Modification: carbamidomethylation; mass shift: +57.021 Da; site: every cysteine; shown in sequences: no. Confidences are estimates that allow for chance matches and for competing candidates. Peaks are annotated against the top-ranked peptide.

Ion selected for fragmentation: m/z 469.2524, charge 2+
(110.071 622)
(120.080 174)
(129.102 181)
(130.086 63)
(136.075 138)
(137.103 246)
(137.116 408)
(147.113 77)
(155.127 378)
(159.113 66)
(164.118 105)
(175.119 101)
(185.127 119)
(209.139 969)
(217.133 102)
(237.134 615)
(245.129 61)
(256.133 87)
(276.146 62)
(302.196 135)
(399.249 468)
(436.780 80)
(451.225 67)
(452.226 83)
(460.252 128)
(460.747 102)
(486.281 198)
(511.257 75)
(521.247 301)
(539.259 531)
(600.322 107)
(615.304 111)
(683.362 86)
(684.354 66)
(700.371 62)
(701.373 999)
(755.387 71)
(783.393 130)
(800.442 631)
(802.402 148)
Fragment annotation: 155.127 is y1, 302.196 is y2, 399.249 is y3, 486.281 is y4, 600.322 is y5, 701.373 is y6, 800.442 is y7, 237.134 is b2, 452.226 is b4, 539.259 is b5, 137.116 is y1-H2O, 683.362 is y6-H2O, 521.247 is b5-H2O, 209.139 is a2, 460.252 is precursor-H2O(2+), 217.133 is internal PF-CO, 245.129 is internal PF, 110.071 is imm. H, 120.080 is imm. F
Ranking:
  HVTNSPFK(+8.01) [very strong]
Mods: a heavy SILAC label on K8
Formula: C36[13C]6H64N10[15N]2O12
Precursor error: -0.7 ppm
Share of listed intensity explained: 76%
Bond coverage: 7 of 7
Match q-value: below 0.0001
Source protein: Filamin-C (FLNC, Q14315)
Location: 2023-2030
Species: Homo sapiens
Order taken from the database: none

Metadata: Origin (species): Homo sapiens. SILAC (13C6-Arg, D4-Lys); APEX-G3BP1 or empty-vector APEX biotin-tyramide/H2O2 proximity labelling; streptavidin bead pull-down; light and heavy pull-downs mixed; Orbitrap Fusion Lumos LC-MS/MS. Conditions of this sample: strain: PC-3; material: cells; extract: streptavidin pull-down of APEX-biotinylated proteins; silac mix: light empty-vector APEX control and heavy APEX-G3BP1. Digestion: trypsin. Instrument: Orbitrap Fusion Lumos, HCD.